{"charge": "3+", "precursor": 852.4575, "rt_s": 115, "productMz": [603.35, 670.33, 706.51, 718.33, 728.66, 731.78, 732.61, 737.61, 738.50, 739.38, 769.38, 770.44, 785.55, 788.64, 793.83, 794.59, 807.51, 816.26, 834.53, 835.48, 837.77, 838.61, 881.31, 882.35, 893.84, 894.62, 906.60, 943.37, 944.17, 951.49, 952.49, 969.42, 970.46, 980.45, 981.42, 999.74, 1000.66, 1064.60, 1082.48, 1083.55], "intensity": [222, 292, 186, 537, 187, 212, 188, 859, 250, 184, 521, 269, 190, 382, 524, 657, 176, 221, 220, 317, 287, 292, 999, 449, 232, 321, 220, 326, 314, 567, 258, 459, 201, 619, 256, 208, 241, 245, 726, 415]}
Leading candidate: AINEEIVSLLPLGLLVYDQEGNR (probable, 90%)
Precursor error: -5.3 ppm
Observed mass: 2554.351 Da
Residues the ladder does not order: A1-I6, S8-L9, P11-L15, Q19-R23
Assignments:
ion	m/z
y7	881.31
y13²⁺	737.61
b10	1082.48
y8	980.45
b9-H2O	951.49
y6	718.33
y14²⁺	793.83
b7	769.38
b9	969.42
y7 M+1	882.35
b10 M+1	1083.55
b15²⁺	788.64
y17²⁺	943.37
b6	670.33
b7 M+1	770.44
y8 M+1	981.42
y19²⁺ or b10-H2O	1064.60
y16²⁺	893.84
y5	603.35
b9 M+1	970.46

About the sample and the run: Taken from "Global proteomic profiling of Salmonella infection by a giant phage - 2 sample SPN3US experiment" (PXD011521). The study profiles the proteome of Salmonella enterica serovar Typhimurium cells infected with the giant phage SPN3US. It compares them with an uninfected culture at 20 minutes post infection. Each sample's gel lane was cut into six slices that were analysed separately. Protease: trypsin. Acquired on LTQ Orbitrap Velos. Fragments were measured at unit resolution, so match them within 0.5 m/z.